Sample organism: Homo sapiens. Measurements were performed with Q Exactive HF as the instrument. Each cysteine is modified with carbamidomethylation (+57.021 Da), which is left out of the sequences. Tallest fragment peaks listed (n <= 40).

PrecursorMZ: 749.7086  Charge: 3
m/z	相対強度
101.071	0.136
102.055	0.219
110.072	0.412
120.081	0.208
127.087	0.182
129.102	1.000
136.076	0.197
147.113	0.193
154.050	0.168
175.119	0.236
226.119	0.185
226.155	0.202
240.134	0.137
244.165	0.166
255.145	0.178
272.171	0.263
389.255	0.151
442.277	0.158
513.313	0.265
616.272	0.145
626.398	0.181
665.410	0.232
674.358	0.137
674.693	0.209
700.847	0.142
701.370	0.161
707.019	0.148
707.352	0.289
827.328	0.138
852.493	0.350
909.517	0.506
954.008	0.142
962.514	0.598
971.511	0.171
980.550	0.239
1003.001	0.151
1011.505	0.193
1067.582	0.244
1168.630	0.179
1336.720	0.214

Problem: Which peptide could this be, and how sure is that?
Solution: AGPPGAHRS[Phospho]PATSAGPELAGLPR
Conf.: highly likely, 95%
Other contenders: -

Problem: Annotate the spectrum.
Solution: 101.071 a2 | 102.055 immonium E | 110.072 immonium H | 175.119 y1 | 226.119 b3 | 255.145 y2-NH3 | 272.171 y2 | 442.277 y4 | 513.313 y5 | 626.398 y6 | 707.019 y21^3 | 707.352 y21^3 iso1 | 852.493 y8 | 909.517 y9 | 980.550 y10 | 1011.505 y20^2 | 1067.582 y11 | 1168.630 y12 | 1336.720 y14